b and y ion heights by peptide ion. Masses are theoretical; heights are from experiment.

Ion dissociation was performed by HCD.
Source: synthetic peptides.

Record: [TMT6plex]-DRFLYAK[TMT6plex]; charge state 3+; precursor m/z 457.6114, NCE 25
• 224.160 : 6 y2 2+
• 251.153 : 53 b2 2+
• 305.692 : 17 y3 2+
• 324.687 : 13 b3 2+
• 345.197 : 14 b1
• 362.234 : 3 y4 2+
• 376.276 : 47 y1
• 381.229 : 18 b4 2+
• 447.313 : 100 y2
• 462.761 : 18 b5 2+
• 498.279 : 14 b6 2+
• 513.819 : 36 y6 2+
• 610.376 : 72 y3
• 723.460 : 16 y4
• 761.451 : 3 b4
• 870.529 : 14 y5
• 924.514 : 2 b5
• 995.551 : 2 b6

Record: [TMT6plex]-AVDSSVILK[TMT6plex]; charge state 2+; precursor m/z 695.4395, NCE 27
• 301.207 : 61 b1
• 376.276 : 73 y1
• 400.276 : 31 b2
• 489.360 : 33 y2
• 515.303 : 100 b3
• 602.335 : 10 b4
• 602.444 : 26 y3
• 689.367 : 11 b5
• 701.512 : 8 y4
• 788.435 : 18 b6
• 875.576 : 54 y6
• 901.519 : 20 b7
• 990.603 : 15 y7
• 1014.603 : 16 b8

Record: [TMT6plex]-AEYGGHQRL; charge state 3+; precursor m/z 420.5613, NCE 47
• 132.102 : 3 y1
• 277.164 : 5 y4 2+
• 288.203 : 11 y2
• 301.207 : 98 b1
• 416.262 : 23 y3
• 430.250 : 100 b2
• 553.320 : 3 y4
• 593.313 : 11 b3
• 610.342 : 2 y5
• 650.335 : 11 b4
• 667.363 : 6 y6
• 707.356 : 3 b5

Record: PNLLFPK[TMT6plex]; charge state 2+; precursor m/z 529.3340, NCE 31
• 212.103 : 33 b2
• 325.187 : 46 b3
• 376.276 : 18 y1
• 438.271 : 20 b4
• 473.328 : 100 y2
• 585.340 : 10 b5
• 620.397 : 55 y3
• 733.481 : 24 y4
• 846.565 : 14 y5
• 960.608 : 3 y6

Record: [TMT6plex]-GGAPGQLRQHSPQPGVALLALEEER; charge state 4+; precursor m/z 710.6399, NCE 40
• 175.119 : 25 y1
• 287.192 : 2 b1
• 304.162 : 19 y2
• 344.213 : 4 b2
• 411.233 : 6 b10 3+
• 415.250 : 22 b3
• 430.230 : 6 y7 2+
• 433.204 : 13 y3
• 440.244 : 20 b11 3+
• 472.595 : 19 b12 3+
• 483.788 : 11 b8 2+
• 515.281 : 57 b13 3+
• 547.632 : 2 b14 3+
• 547.817 : 21 b9 2+
• 562.247 : 14 y4
• 566.639 : 35 b15 3+
• 569.324 : 4 b5
• 599.662 : 12 b16 3+
• 600.335 : 3 y11 2+
• 616.346 : 42 b10 2+
• 623.341 : 9 b17 3+
• 659.862 : 72 b11 2+
• 675.331 : 27 y5
• 697.383 : 7 b6
• 708.389 : 10 b12 2+
• 746.368 : 64 y6
• 772.418 : 100 b13 2+
• 810.467 : 4 b7
• 820.945 : 1 b14 2+
• 849.455 : 20 b15 2+
• 859.452 : 55 y7
• 898.990 : 8 b16 2+
• 934.508 : 8 b17 2+
• 966.568 : 1 b8
• 972.536 : 31 y8
• 991.050 : 2 b18 2+
• 1043.573 : 42 y9
• 1047.592 : 1 b19 2+
• 1094.627 : 2 b9
• 1142.642 : 7 y10
• 1199.663 : 11 y11
• 1231.686 : 2 b10
• 1296.716 : 30 y12
• 1318.718 : 2 b11

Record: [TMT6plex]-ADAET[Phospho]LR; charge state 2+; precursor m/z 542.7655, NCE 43
• 175.119 : 100 y1
• 288.203 : 37 y2
• 301.207 : 13 b1
• 416.234 : 69 b2
• 487.271 : 34 b3
• 616.314 : 34 b4

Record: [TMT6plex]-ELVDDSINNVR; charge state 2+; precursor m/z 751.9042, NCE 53
• 175.119 : 63 y1
• 274.187 : 12 y2
• 359.213 : 100 b1
• 388.230 : 5 y3
• 472.297 : 51 b2
• 502.273 : 3 y4
• 571.365 : 17 b3
• 686.392 : 19 b4
• 702.389 : 7 y6
• 801.419 : 34 b5
• 817.416 : 3 y7
• 888.451 : 7 b6